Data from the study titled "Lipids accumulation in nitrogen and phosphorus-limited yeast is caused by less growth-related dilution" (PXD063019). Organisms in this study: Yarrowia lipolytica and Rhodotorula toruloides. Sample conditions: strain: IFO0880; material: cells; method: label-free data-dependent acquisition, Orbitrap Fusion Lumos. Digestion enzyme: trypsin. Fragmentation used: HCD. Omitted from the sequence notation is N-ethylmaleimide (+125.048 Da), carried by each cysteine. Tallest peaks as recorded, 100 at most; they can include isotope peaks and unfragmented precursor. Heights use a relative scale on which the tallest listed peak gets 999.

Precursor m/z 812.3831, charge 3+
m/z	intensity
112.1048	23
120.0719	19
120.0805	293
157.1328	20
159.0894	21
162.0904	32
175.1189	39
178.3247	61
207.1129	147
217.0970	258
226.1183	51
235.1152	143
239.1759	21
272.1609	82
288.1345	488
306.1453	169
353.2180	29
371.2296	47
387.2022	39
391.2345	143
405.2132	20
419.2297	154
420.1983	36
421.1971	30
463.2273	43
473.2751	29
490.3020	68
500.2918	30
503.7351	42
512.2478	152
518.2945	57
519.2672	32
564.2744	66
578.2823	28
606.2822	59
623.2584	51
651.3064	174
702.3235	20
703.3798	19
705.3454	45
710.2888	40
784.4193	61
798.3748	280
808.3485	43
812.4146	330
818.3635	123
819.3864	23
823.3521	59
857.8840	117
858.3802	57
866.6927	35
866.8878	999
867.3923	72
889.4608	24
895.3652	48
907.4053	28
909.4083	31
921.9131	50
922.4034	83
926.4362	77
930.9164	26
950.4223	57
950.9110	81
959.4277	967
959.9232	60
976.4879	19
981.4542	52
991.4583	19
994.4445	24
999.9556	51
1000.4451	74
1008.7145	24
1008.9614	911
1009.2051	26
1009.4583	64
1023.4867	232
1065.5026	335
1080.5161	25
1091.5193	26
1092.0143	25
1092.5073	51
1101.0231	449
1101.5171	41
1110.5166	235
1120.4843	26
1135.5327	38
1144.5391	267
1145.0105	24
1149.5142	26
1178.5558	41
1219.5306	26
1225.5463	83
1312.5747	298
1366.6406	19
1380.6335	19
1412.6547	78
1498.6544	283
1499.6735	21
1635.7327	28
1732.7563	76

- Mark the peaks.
  y1 = 175.1189, y4 = 463.2273, y5 = 564.2744, y6 = 651.3064, y7 = 798.3748, y8 = 926.4362, y9 = 1023.4867, y9^2 = 512.2478, y10 = 1110.5166, y11 = 1225.5463, y12 = 1312.5747, y13 = 1498.6544, y14 = 1635.7327, y14^2 = 818.3635, y15 = 1732.7563, y15^2 = 866.8878, y16^2 = 930.9164, y17^2 = 959.4277, y18^2 = 1008.9614, y19^2 = 1065.5026, y20^2 = 1101.0231, y21^2 = 1144.5391, b3 = 306.1453, b4 = 419.2297, b5 = 518.2945, b7 = 703.3798, b13 = 1412.6547, b15^2 = 819.3864, y8-NH3 = 909.4083, y9-NH3^2 = 503.7351, y10-H2O = 1092.5073, y15-H2O^2 = 857.8840, y16-H2O^2 = 921.9131, y16-NH3^2 = 922.4034, y17-H2O^2 = 950.4223, y17-NH3^2 = 950.9110, y18-H2O^2 = 999.9556, y18-NH3^2 = 1000.4451, y21-H2O^2 = 1135.5327, b2-H2O = 217.0970, b3-H2O = 288.1345, b5-H2O = 500.2918, a2 = 207.1129, a4 = 391.2345, a5 = 490.3020, QP internal = 226.1183, SAL internal = 272.1609, SALV internal = 371.2296, GQPH internal = 420.1983, PHW internal = 421.1971, PHWSD internal = 623.2584, PHWSDS internal = 710.2888, imm. F = 120.0805, imm. W = 159.0894, y15-H2O^2 isotope = 858.3802, y15^2 isotope = 867.3923, y17^2 isotope = 959.9232, y18^2 isotope = 1009.4583, y20^2 isotope = 1101.5171

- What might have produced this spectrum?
  1) FSALVGQPHWSDSPQFSTNSSR, near certain

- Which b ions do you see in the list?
  b3, b4, b5, b7, b13 and b15.

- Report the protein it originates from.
  CAIB/BAIF family enzyme (AAT19DRAFT_9923, A0A2T0A1B5, Rhodotorula toruloides), residues 313 to 334; number of other genes with the same peptide: 1.

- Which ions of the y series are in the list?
  y1, y4, y5, y6, y7, y8, y9, y10, y11, y12, y13, y14, y15, y16, y17, y18, y19, y20 and y21.